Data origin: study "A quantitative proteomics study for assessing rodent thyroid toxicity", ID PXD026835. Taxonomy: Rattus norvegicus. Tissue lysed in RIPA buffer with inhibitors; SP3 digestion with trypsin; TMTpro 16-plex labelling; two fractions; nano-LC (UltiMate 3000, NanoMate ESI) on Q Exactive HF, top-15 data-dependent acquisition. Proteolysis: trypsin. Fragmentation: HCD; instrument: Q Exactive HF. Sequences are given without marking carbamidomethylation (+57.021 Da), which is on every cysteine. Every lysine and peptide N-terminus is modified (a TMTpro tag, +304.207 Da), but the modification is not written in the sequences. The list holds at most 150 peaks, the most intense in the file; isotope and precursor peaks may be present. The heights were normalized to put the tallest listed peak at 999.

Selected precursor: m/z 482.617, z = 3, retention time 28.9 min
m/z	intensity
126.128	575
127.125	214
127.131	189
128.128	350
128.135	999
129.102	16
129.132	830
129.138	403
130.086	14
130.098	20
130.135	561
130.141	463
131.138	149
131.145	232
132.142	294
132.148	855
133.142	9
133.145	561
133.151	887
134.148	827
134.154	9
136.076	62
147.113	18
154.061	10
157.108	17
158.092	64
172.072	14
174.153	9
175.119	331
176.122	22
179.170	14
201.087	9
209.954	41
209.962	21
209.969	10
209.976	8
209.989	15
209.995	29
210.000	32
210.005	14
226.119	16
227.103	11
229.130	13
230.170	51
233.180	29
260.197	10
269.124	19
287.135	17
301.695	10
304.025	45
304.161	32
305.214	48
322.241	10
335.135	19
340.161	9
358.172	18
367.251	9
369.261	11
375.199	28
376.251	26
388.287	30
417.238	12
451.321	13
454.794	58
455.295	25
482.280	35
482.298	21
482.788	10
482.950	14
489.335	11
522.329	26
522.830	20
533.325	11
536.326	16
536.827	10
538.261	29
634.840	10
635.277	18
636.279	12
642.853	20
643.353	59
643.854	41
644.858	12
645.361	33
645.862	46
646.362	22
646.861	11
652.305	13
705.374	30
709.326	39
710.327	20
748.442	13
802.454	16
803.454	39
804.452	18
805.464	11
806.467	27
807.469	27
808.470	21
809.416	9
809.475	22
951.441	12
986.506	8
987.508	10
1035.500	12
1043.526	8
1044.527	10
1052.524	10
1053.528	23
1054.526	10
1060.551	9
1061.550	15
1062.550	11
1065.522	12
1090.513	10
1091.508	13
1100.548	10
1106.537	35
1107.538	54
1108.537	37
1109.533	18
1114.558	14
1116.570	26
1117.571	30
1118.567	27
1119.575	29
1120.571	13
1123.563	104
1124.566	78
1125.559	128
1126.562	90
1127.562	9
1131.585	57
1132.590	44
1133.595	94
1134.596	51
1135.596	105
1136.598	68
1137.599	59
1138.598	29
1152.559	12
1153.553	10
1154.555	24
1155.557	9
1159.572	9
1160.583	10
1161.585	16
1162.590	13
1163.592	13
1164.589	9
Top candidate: KGNYAER (prob. 0.99)
Modified residues: only the fixed ones; Elemental formula: C51[13C]14H106N14[15N]4O18; Calculated monoisotopic mass: 1444.8284 Da; Cleavages seen: 6 of 6
Assignments: y1 = 175.119; y2 = 304.161; y3 = 375.199; y4 = 538.261; y5 = 652.305; y6 = 709.326; b1 2+ = 369.261; b3 2+ = 454.794; b4 2+ = 536.326; y1-H2O = 157.108; y1-NH3 = 158.092; y2-NH3 = 287.135; y3-NH3 = 358.172; y5-NH3 = 635.277; internal-GNY = 335.135; imm(Y) = 136.076; tag ion = 305.214; reporter = 126.128; reporter = 127.125; reporter = 127.131; reporter = 128.128; reporter = 128.135; reporter = 129.132; reporter = 129.138; reporter = 130.135; reporter = 130.141; reporter = 131.138; reporter = 131.145; reporter = 132.142; reporter = 132.148; reporter = 133.142; reporter = 133.145; reporter = 133.151; reporter = 134.148; reporter = 134.154; y1 13C = 176.122; b3 2+ 13C = 455.295; b4 2+ 13C = 536.827; y5-NH3 13C = 636.279; y6 13C = 710.327